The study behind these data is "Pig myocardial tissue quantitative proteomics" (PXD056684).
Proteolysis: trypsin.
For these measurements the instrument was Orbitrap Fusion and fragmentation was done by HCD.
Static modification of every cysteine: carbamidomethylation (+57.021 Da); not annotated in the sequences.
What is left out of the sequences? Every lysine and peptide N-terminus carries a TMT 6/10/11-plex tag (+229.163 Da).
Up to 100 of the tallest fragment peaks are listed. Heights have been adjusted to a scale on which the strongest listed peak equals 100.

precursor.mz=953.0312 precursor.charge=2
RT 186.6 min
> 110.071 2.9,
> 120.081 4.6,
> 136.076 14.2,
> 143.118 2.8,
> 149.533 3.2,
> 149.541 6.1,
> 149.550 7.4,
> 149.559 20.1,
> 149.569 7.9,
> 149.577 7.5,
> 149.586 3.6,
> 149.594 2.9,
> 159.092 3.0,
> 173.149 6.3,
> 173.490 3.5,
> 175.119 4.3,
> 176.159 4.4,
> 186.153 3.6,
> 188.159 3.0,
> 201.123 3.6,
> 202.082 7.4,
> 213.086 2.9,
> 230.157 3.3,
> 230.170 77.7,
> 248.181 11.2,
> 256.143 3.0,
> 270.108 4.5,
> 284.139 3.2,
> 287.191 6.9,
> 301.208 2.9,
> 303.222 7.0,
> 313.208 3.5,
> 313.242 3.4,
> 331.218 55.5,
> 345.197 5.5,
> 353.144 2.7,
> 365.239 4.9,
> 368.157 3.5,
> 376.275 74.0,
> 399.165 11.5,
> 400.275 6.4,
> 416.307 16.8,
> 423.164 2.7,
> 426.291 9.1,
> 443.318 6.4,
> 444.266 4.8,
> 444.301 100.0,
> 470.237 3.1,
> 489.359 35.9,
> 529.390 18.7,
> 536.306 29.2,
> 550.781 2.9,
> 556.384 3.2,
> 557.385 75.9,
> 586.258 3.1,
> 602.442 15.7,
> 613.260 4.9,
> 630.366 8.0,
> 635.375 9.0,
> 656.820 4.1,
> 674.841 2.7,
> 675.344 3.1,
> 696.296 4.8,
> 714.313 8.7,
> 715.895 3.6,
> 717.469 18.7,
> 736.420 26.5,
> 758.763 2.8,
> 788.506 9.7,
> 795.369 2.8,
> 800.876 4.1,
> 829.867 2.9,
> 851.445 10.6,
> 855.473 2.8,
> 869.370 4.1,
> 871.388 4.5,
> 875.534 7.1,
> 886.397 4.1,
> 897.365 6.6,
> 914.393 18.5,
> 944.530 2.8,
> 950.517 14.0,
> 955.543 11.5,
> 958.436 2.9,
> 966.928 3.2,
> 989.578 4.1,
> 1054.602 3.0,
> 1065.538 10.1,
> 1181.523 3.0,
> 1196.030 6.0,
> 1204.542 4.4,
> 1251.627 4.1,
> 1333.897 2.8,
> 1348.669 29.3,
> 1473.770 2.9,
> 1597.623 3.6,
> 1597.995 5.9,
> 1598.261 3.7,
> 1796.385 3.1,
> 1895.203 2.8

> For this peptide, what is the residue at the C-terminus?
K (lysine).

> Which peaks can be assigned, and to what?
mz,ion
159.09,immonium W
201.12,int TV
230.17,cleaved tag
256.14,int PW-CO
284.14,int PW
303.22,a1
331.22,b1
376.28,y1
399.17,int PWD
416.31,a2
426.29,b2-H2O
444.30,b2
529.39,a3
536.31,y2
557.39,b3
613.26,int PWDVD
635.38,y3
674.84,y9 2+
675.34,y9 2+ isotope
714.31,int PWDVDT
736.42,y4
851.45,y5
950.52,y6
955.54,b6
1065.54,y7
1251.63,y8
1348.67,y9

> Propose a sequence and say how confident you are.
TIIPWDVDTVCK - 0.99